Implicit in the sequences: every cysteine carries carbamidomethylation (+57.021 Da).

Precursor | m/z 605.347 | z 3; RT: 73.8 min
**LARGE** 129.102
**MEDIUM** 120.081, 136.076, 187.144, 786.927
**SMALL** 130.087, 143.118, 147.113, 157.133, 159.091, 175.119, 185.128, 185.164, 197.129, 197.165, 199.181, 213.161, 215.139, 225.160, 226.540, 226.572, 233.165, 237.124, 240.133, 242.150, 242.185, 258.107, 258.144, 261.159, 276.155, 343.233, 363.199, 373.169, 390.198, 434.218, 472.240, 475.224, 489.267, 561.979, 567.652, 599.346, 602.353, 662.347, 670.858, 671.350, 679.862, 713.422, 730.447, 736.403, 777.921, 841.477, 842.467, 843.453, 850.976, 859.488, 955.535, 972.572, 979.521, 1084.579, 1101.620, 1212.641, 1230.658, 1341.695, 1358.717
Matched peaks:
- 129.102: y1-H2O
- 130.087: y1-NH3
- 147.113: y1
- 185.164: LV-CO internal
- 187.144: TL-CO internal
- 197.129: TL-H2O internal
- 213.161: LV internal
- 215.139: TL internal
- 225.160: b2-NH3
- 242.150: LQ internal
- 242.185: b2
- 258.107: QE internal
- 258.144: y2-H2O
- 276.155: y2
- 343.233: b3
- 373.169: y3-NH3
- 390.198: y3
- 472.240: y4-NH3
- 489.267: y4
- 567.652: y14 3+
- 599.346: precursor-H2O 3+
- 602.353: y5
- 670.858: y11-H2O 2+
- 671.350: y11-NH3 2+
- 679.862: y11 2+
- 713.422: b6
- 730.447: y6
- 736.403: y12 2+
- 777.921: y13-H2O 2+
- 786.927: y13 2+
- 841.477: y7-H2O
- 842.467: b7
- 850.976: y14 2+
- 859.488: y7
- 972.572: y8
- 1084.579: b9
- 1101.620: y9
- 1212.641: y10-H2O
- 1230.658: y10
- 1341.695: y11-NH3
- 1358.717: y11
Best match: LKTLQEELEKLVNEK
Confidence in the match: 0.99
Other possibilities: none
Formula: C80H140N20O27; Backbone bonds with an ion: 14 of 14; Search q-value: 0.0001; Protein: Chromosome partition protein Smc (smc, H9UEK4); Location: 673-687

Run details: Sampled organism(s): Fervidobacterium pennivorans DSM 9078. The sample: strain: DSM 9078; genome: CP003260. Protease: trypsin. Mass spectrometer used: Orbitrap Exploris 480.